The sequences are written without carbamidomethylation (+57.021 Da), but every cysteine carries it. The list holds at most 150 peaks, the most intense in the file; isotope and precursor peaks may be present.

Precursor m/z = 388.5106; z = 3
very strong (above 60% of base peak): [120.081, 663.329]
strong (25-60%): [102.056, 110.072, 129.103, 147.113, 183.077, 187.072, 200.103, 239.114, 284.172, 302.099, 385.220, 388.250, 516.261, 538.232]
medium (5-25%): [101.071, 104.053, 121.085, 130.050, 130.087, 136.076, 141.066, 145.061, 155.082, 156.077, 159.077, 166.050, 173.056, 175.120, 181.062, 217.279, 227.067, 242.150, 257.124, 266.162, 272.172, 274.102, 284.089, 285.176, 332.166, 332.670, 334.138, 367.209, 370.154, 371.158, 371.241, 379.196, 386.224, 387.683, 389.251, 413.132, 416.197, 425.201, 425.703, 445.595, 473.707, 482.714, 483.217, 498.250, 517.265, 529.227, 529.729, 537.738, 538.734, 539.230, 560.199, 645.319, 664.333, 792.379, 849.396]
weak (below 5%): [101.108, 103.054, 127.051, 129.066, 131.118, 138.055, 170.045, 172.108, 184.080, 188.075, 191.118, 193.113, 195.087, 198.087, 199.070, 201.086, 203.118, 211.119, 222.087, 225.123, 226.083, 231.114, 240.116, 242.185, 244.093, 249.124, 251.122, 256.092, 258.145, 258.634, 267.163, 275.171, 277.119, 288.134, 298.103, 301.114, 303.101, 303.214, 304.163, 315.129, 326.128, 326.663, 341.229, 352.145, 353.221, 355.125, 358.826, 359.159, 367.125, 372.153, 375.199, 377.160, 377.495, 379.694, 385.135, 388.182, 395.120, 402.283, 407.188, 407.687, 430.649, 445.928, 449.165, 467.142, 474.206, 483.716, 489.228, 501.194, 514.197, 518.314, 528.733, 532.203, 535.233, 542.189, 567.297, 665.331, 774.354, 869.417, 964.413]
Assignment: AQN(+0.98)GEFMTHK
ID confidence: 99%
PTMs: deamidation on N3 | Error: +1.9 ppm | Bonds covered: 8 of 9 | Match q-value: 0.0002 | Protein match: Caldesmon 1 (Cald1, E9QA15) | Organism: Mus musculus | Neutral mass: 1162.510 Da | Residues the ladder does not order: A1-Q2
Labelled peaks:
mz,ion
101.07,imm. Q
101.11,imm. K
102.06,imm. E
104.05,imm. M
110.07,imm. H
120.08,imm. F
121.09,imm. F+i
129.10,y1-H2O
130.09,y1-NH3
145.06,internal-N(+0.98)G-CO
147.11,y1
159.08,internal-GE-CO
172.11,a2
173.06,internal-N(+0.98)G
183.08,b2-NH3
184.08,b2-NH3+i
187.07,internal-GE
188.08,internal-GE+i
193.11,y3^2
200.10,b2
211.12,internal-TH-CO
239.11,internal-TH
240.12,internal-TH+i
244.09,internal-QN(+0.98)
249.12,internal-EF-CO
258.63,y4^2
266.16,y2-H2O
267.16,y2-H2O+i
277.12,internal-EF
284.09,internal-N(+0.98)GE-H2O
284.17,y2
285.18,y2+i
298.10,b3-NH3
301.11,internal-QN(+0.98)G
302.10,internal-N(+0.98)GE
303.10,internal-N(+0.98)GE+i
315.13,b3
332.17,y5^2
332.67,y5^2+i
334.14,internal-GEF
352.15,internal-MTH-H2O
355.13,b4-NH3
367.21,y3-H2O
370.15,internal-MTH
372.15,b4
385.22,y3
386.22,y3+i
416.20,y7-H2O^2
425.20,y7^2
425.70,y7^2+i
449.17,internal-N(+0.98)GEF
473.71,y8-H2O^2
474.21,y8-H2O^2+i
482.71,y8^2
483.22,y8^2+i
483.72,y8^2+2i
498.25,y4-H2O
501.19,b5
516.26,y4
517.27,y4+i
537.74,y9-H2O^2
538.23,y9-NH3^2
538.73,y9-NH3^2+i
539.23,y9-NH3^2+2i
645.32,y5-H2O
663.33,y5
664.33,y5+i
665.33,y5+2i
774.35,y6-H2O
792.38,y6
849.40,y7
964.41,y8

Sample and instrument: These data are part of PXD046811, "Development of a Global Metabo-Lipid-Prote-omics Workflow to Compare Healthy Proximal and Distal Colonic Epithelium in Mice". Sample: Mus musculus. The sample: genotype: wild type; health: healthy. Digested with trypsin. Fragmentation: HCD; instrument: Q Exactive HF-X.